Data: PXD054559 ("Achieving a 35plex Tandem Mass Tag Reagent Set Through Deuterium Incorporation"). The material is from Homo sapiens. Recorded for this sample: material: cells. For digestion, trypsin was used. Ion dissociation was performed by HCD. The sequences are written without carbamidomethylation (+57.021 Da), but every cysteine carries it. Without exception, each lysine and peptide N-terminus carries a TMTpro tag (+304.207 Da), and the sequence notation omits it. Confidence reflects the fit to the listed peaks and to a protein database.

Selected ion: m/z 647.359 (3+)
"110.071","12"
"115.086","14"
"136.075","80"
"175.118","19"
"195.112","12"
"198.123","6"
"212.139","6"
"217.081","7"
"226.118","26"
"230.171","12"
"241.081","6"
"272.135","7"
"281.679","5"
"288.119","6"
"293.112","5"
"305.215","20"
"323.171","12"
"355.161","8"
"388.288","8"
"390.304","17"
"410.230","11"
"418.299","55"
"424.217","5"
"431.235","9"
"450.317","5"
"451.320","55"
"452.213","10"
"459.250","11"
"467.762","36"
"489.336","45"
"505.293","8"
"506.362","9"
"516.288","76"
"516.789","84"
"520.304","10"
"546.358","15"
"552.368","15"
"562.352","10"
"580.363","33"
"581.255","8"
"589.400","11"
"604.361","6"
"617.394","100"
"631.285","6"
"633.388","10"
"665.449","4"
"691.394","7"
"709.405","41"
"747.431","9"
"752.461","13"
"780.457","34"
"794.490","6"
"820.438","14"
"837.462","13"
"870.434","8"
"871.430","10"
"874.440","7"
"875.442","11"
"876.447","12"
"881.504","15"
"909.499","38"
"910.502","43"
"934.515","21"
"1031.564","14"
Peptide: LAQYEPPQEEK
Reliability: 0.99
Chemical formula: C75[13C]14H140N16[15N]4O27
Theoretical neutral mass: 1939.0548 Da
Intensity explained: 79%
Backbone bonds with an ion: 10 of 10
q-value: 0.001
Protein match: c-Myc-binding protein (MYCBP, Q99417)
Observed mass: 1939.055 Da
Marked peaks:
mz,ion
136.075,imm. Y
195.112,internal-PP
198.123,internal-PQ-CO
226.118,internal-PQ
281.679,y2-H2O 2+
293.112,internal-YE
305.215,tag ion
323.171,internal-PPQ
355.161,internal-PQE
390.304,a1
410.230,y4-H2O 2+
418.299,b1
451.320,y1
452.213,internal-EPPQ
459.250,y5-NH3 2+
467.762,y5 2+
489.336,b2
516.288,y6 2+
516.789,y6 2+ 13C
562.352,y2-H2O
580.363,y2
581.255,internal-PPQEE
589.400,a3
617.394,b3
691.394,y3-H2O
709.405,y3
752.461,a4
780.457,b4
820.438,y4-NH3
837.462,y4
881.504,a5
909.499,b5
910.502,b5 13C
934.515,y5
1031.564,y6